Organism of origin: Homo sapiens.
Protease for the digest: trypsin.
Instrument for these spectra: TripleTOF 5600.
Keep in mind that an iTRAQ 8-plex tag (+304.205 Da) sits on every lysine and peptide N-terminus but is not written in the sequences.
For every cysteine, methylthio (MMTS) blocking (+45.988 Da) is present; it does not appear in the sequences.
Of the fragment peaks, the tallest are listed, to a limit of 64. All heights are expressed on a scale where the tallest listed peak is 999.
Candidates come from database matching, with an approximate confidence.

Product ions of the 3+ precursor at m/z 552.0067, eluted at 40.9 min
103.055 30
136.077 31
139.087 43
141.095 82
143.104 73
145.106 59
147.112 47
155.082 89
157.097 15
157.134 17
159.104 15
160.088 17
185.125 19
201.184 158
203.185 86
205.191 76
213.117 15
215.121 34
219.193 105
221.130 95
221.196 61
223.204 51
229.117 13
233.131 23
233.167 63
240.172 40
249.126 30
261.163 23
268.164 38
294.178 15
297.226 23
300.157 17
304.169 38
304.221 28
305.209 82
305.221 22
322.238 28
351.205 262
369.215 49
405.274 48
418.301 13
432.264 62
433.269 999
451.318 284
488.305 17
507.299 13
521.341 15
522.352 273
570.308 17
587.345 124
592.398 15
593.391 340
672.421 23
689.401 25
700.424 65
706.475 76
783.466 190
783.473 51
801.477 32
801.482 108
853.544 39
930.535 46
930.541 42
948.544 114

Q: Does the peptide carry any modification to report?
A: No modification to report.

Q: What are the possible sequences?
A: QPGITFIAAK - 99%

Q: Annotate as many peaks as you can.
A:
451.32 → y1
522.35 → y2
593.39 → y3
706.48 → y4
853.54 → y5
433.27 → b1
587.35 → b3
700.42 → b4
801.48 → b5
948.54 → b6
783.47 → b5-H2O
930.54 → b6-H2O
405.27 → a1
155.08 → internal-PG
268.16 → internal-PGI
369.22 → internal-PGIT

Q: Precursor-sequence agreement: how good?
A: Taking 552.0098 as the calculated m/z, the error equals -5.6 ppm.

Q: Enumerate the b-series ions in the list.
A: b1, b3, b4, b5 and b6.